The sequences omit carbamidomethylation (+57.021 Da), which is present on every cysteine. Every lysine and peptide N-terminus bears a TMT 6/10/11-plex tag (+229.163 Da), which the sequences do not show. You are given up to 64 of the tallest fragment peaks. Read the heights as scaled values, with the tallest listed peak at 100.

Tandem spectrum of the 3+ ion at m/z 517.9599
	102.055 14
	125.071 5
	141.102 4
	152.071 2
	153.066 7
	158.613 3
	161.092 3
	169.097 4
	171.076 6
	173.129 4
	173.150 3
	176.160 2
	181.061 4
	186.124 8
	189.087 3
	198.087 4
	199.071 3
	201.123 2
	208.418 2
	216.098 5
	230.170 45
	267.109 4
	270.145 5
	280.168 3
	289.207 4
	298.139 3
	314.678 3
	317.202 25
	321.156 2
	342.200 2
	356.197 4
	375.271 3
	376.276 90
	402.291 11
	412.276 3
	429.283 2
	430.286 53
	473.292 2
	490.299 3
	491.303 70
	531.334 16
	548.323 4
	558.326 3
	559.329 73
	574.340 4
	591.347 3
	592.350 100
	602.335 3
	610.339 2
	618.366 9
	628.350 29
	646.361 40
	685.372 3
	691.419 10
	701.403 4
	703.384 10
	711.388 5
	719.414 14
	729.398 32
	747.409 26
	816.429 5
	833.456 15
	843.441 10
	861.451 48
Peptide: SLESTNVTDK
Certainty: very high, 99%
Also possible: none found
Formula: C60[13C]8H116N14[15N]2O24
Calculated monoisotopic mass: 1550.8557 Da
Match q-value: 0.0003
Source protein: Cysteine and glycine-rich protein 3 (Csrp3, P50462)
Fragment matches:
	102.055 14 <immonium E>
	125.071 5 <none>
	141.102 4 <none>
	152.071 2 <none>
	153.066 7 <none>
	158.613 3 <none>
	161.092 3 <internal ST-CO>
	169.097 4 <none>
	171.076 6 <internal ST-H2O>
	173.129 4 <internal VT-CO>
	173.150 3 <none>
	176.160 2 <none>
	181.061 4 <none>
	186.124 8 <none>
	189.087 3 <internal ST>
	198.087 4 <internal TN-H2O>
	199.071 3 <none>
	201.123 2 <internal VT>
	208.418 2 <none>
	216.098 5 <internal TN>
	230.170 45 <intact tag>
	267.109 4 <none>
	270.145 5 <none>
	280.168 3 <none>
	289.207 4 <a1>
	298.139 3 <none>
	314.678 3 <none>
	317.202 25 <b1>
	321.156 2 <none>
	342.200 2 <none>
	356.197 4 <none>
	375.271 3 <none>
	376.276 90 <y1>
	402.291 11 <a2>
	412.276 3 <b2-H2O>
	429.283 2 <none>
	430.286 53 <b2>
	473.292 2 <y2-H2O>
	490.299 3 <none>
	491.303 70 <y2>
	531.334 16 <a3>
	548.323 4 <none>
	558.326 3 <none>
	559.329 73 <b3>
	574.340 4 <y3-H2O>
	591.347 3 <none>
	592.350 100 <y3>
	602.335 3 <none>
	610.339 2 <none>
	618.366 9 <a4>
	628.350 29 <b4-H2O>
	646.361 40 <b4>
	685.372 3 <none>
	691.419 10 <y4>
	701.403 4 <none>
	703.384 10 <none>
	711.388 5 <none>
	719.414 14 <a5>
	729.398 32 <b5-H2O>
	747.409 26 <b5>
	816.429 5 <none>
	833.456 15 <a6>
	843.441 10 <b6-H2O>
	861.451 48 <b6>

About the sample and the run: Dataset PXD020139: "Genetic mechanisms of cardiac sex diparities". Taxon: Mus musculus. Recorded for this sample: material: heart; mixed conditions: sexes and strains or genotypes in one TMT set; fraction: 3. The peptides come from proteins digested with trypsin. The peptide ions were fragmented by HCD; the mass spectrometer was Q Exactive HF.